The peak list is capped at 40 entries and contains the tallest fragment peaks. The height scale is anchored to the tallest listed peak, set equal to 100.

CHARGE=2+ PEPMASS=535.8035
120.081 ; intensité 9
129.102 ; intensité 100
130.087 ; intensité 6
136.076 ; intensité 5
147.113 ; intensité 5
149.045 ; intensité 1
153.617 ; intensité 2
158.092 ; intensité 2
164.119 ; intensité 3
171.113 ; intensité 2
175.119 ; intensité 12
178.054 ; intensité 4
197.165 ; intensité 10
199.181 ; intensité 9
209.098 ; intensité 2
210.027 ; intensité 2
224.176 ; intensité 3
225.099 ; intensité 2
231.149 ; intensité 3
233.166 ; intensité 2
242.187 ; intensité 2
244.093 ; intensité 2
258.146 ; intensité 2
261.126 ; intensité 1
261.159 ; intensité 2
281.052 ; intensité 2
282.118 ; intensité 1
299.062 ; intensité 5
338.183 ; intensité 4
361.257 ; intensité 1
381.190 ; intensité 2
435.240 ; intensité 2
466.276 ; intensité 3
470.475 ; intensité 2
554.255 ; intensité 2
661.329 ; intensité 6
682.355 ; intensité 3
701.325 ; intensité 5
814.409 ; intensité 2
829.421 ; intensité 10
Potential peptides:
1. KIFSEYRK | 98%
Modified residues: none; Formula: C50H79N13O13; Calculated monoisotopic mass: 1069.5920 Da; Error: +0.4 ppm; Intensity explained: 61%; Bonds covered: 4 of 7; Protein: Formate acetyltransferase (pflB, A0ABT7Q231); Residues: 138-145; Precursor neutral mass: 1069.592 Da; Residues the ladder does not order: K1-I2, S4-E5, Y6-R7
Fragment assignments:
129.102,y1-H2O
829.421,y6
120.081,imm. F
130.087,y1-NH3
136.076,imm. Y
147.113,y1
224.176,b2-H2O
682.355,y5
466.276,y3
242.187,b2
361.257,a3

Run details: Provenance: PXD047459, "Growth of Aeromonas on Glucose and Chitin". Species listed for the study: Aeromonas bestiarum and Aeromonas rivuli. For digestion, trypsin was used. Spectra from Q Exactive HF, fragmentation method HCD.